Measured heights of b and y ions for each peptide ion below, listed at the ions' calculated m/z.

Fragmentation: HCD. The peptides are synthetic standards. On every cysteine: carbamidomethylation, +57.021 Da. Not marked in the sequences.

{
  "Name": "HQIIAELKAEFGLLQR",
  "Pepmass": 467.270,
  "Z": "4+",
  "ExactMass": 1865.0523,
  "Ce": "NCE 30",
  "MZ": [416.262, 303.178, 379.209, 805.457, 266.125, 529.346, 567.319, 692.373, 933.515, 492.293, 175.119, 586.367, 208.634, 587.851, 669.364, 563.330],
  "ab": [100, 53, 38, 28, 23, 23, 23, 21, 20, 18, 11, 11, 8, 8, 8, 7],
  "ann": ["y(3)", "y(2)", "b(3)", "b(7)", "b(2)", "y(4)", "b(10)²⁺", "b(6)", "y(8)", "b(4)", "y(1)", "y(5)", "y(3)²⁺", "y(10)²⁺", "b(12)²⁺", "b(5)"]
}

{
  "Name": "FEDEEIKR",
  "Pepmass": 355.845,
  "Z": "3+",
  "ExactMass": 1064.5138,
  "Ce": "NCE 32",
  "MZ": [175.119, 303.214, 416.298, 545.341, 674.383, 789.410, 395.209, 208.653, 337.695],
  "ab": [100, 84, 81, 79, 35, 26, 20, 12, 7],
  "ann": ["y(1)", "y(2)", "y(3)", "y(4)", "y(5)", "y(6)", "y(6)²⁺", "y(3)²⁺", "y(5)²⁺"]
}

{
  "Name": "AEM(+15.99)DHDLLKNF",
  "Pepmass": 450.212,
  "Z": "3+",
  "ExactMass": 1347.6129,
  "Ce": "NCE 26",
  "MZ": [574.774, 166.086, 639.295, 201.087, 280.129, 501.256, 521.308, 408.224, 358.121, 443.743, 592.274, 749.419, 941.403, 261.158, 300.608, 715.235, 828.319, 535.253, 348.122, 886.478, 414.663],
  "ab": [100, 79, 73, 33, 22, 18, 16, 15, 12, 9, 9, 7, 7, 5, 5, 5, 4, 3, 2, 2, 1],
  "ann": ["y(9)²⁺", "y(1)", "y(10)²⁺", "b(2)", "y(2)", "y(8)²⁺", "y(4)", "y(3)", "b(6)²⁺", "y(7)²⁺", "b(10)²⁺", "y(6)", "b(8)", "y(4)²⁺", "b(5)²⁺", "b(6)", "b(7)", "b(9)²⁺", "b(3)", "y(7)", "b(7)²⁺"]
}

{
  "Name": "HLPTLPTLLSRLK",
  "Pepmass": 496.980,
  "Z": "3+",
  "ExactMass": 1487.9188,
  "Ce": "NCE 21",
  "MZ": [619.895, 251.150, 464.303, 503.330, 562.335, 616.414, 676.437],
  "ab": [100, 40, 20, 10, 10, 10, 5],
  "ann": ["y(11)²⁺", "b(2)", "y(8)²⁺", "y(4)", "b(5)", "y(5)", "y(12)²⁺"]
}

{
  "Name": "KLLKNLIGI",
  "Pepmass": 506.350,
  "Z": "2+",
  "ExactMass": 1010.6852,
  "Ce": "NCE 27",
  "MZ": [189.123, 823.576, 770.513, 883.598, 412.292, 710.492, 355.270, 483.365, 657.429, 242.186, 880.598, 132.102, 302.207, 440.803, 355.750, 529.334, 597.408],
  "ab": [100, 94, 79, 53, 52, 48, 34, 25, 24, 22, 22, 20, 19, 12, 11, 7, 5],
  "ann": ["y(2)", "b(7)", "y(7)", "y(8)", "b(7)²⁺", "b(6)", "b(3)", "b(4)", "y(6)", "b(2)", "b(8)", "y(1)", "y(3)", "b(8)²⁺", "b(6)²⁺", "y(5)", "b(5)"]
}

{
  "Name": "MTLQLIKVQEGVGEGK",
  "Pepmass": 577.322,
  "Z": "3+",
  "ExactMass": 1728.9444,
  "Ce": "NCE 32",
  "MZ": [628.864, 749.435, 902.458, 692.893, 515.780, 1030.553, 799.959, 233.095, 572.322, 204.134, 803.389, 390.198, 546.288, 675.331, 1143.637, 1256.721, 147.113, 474.238, 333.177, 489.267, 587.322, 346.180],
  "ab": [100, 90, 86, 83, 78, 65, 62, 55, 54, 53, 51, 50, 46, 40, 31, 18, 15, 14, 8, 6, 6, 5],
  "ann": ["y(12)²⁺", "y(14)²⁺", "y(9)", "y(13)²⁺", "y(10)²⁺", "y(10)", "y(15)²⁺", "b(2)", "y(11)²⁺", "y(2)", "y(8)", "y(4)", "y(6)", "y(7)", "y(11)", "y(12)", "y(1)", "b(4)", "y(3)", "y(5)", "b(5)", "b(3)"]
}

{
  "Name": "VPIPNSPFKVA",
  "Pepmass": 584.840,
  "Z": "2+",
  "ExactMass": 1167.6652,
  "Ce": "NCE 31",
  "MZ": [859.467, 197.128, 852.461, 430.237, 310.213, 980.556, 540.316, 189.123, 535.306, 972.551, 561.340, 608.340, 1069.604, 317.218, 490.782, 648.372, 762.414, 486.779, 407.265, 521.308],
  "ab": [100, 65, 44, 27, 18, 18, 16, 15, 14, 14, 11, 9, 9, 7, 7, 7, 4, 3, 2, 2],
  "ann": ["y(8)", "b(2)", "b(8)", "y(8)²⁺", "b(3)", "b(9)", "b(10)²⁺", "y(2)", "y(10)²⁺", "y(9)", "y(5)", "b(6)", "y(10)", "y(3)", "b(9)²⁺", "y(6)", "y(7)", "y(9)²⁺", "b(4)", "b(5)"]
}